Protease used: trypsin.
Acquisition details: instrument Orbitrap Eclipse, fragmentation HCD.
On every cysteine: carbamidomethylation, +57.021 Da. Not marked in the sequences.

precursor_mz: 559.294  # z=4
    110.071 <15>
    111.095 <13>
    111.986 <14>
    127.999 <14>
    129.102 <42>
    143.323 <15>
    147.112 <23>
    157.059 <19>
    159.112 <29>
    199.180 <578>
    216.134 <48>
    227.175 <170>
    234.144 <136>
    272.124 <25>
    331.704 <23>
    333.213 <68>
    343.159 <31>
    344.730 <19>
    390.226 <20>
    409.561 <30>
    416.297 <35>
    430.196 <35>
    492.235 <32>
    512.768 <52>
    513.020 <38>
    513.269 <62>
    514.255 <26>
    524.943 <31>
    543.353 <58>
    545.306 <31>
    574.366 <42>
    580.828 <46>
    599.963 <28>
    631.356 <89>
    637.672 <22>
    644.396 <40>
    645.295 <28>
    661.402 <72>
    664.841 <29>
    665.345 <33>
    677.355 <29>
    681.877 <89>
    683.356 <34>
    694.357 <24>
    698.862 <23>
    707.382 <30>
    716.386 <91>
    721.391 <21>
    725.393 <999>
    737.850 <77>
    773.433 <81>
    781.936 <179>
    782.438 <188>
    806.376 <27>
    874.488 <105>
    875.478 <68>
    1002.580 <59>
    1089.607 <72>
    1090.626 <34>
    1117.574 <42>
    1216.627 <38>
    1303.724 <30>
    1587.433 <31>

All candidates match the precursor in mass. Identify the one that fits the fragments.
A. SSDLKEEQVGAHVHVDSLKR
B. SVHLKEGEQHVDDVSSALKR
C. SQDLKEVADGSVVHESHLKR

Best fit: B

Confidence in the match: confident, 99%
Interpreted peaks:
* 416.297 = y3+ +LKR
* 574.366 = y5+ +SA
* 661.402 = y6+ +S
* 875.478 = y8+ +DV
* 1089.607 = y10+ +VD
* 545.306 = y10++
* 409.561 = y11+++ +H
* 514.255 = y14+++ +GEQ
* 599.963 = y16+++ +KE
* 637.672 = y17+++ +L
* 683.356 = y18+++ +H
* 512.768 = y18++++
* 716.386 = y19+++ +V
* 737.850 = b13++
* 492.235 = b13+++
* 677.355 = b6-NH3+
* 159.112 = a2+
* 1117.574 = p++
* 110.071 = Imm-H
* 513.020 = y18++++ 13C
* 513.269 = y18++++ 13C2